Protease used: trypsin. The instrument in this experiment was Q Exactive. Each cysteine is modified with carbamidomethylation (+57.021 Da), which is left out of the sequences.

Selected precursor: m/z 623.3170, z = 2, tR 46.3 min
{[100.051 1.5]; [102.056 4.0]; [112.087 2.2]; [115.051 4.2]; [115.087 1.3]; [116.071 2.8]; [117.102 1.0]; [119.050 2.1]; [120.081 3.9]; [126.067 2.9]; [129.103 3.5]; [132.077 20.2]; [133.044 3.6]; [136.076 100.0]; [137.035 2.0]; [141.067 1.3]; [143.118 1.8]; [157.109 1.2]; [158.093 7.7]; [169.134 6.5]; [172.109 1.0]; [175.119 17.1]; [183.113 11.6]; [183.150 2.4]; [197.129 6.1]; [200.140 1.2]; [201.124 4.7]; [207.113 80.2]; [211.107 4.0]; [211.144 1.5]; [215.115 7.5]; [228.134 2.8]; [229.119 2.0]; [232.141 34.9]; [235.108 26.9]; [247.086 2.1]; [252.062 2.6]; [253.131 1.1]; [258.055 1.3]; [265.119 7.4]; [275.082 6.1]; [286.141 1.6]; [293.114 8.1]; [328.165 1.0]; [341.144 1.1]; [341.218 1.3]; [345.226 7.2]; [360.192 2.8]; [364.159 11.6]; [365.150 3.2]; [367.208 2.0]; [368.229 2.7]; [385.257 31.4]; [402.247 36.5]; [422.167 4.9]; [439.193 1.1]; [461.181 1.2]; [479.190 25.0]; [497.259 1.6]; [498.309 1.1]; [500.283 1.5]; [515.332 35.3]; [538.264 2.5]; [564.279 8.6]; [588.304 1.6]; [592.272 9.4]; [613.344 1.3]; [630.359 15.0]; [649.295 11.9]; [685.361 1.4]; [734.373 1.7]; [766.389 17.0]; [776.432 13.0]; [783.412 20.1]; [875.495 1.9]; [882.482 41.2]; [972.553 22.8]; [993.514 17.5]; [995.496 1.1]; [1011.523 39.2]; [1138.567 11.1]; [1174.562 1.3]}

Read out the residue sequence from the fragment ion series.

The 2+ precursor at m/z 623.3170 corresponds to a neutral mass of 1244.619 Da.

The y ladder begins at 19.018 (water plus a proton) and is read from the C-terminus:
y1 175.119: +156.101 = R
y2 232.141: +57.022 = G
y3 345.226: +113.085 = L/I
y4 402.247: +57.021 = G
y5 515.332: +113.085 = L/I
y6 630.359: +115.027 = D
y7 783.412: +153.053 = H(+15.99)
y8 882.482: +99.070 = V
y9 1011.523: +129.041 = E
MH+ exceeds the last y ion by 234.10, corresponding to maybe A + Y, or F + S, or H + P; order not shown

From these steps alone: {234.10}EVH[+15.9949]DLGLGR. Leu and Ile weigh the same, so both are written L.

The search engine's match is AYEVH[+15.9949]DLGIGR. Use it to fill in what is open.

AY accounts for the 234.10 gap (calc. 234.100).
Whole peptide: calculated 1244.615 Da, measured 1244.619.

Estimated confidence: 0.90
Fragment matches: 102.056: immonium E; 112.087: immonium R-NH3; 136.076: immonium Y; 157.109: y1-H2O; 158.093: y1-NH3; 175.119: y1; 201.124: internal-EV-CO; 207.113: a2; 211.107: internal-EV-H2O; 215.115: y2-NH3; 228.134: internal-GIG; 229.119: internal-EV; 232.141: y2; 235.108: b2; 253.131: internal-VH[+15.9949]; 265.119: internal-YE-CO; 286.141: internal-DLG; 293.114: internal-YE; 341.218: internal-LGIG; 345.226: y3; 402.247: y4; 439.193: internal-H[+15.9949]DLG; 497.259: y9-H2O 2+; 498.309: y5-NH3; 515.332: y5; 630.359: y6; 766.389: y7-NH3; 783.412: y7; 882.482: y8; 993.514: y9-H2O; 1011.523: y9